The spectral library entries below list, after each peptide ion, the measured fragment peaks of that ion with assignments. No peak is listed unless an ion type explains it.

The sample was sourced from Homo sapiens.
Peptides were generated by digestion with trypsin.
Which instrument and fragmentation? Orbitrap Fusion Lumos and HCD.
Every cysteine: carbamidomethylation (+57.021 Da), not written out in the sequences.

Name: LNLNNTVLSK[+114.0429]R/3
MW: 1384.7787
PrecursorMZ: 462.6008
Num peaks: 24
175.118 10 y1
200.139 7 a2
211.107 6 b2-NH3
228.133 20 b2
229.093 4 int. NN
309.190 4 y4^2
312.130 3 int. NNT-H2O
330.140 3 int. NNT
341.217 4 b3
342.177 3 int. NLN
417.256 5 y2
455.261 3 b4
487.264 2 y3-NH3
504.288 34 y3
552.275 3 b5-NH3
569.305 4 b5
600.348 5 y4-NH3
617.373 100 y4
652.343 4 b6-H2O
653.328 6 b6-NH3
670.351 5 b6
716.441 18 y5
817.485 4 y6
931.525 6 y7
Match probability: 99%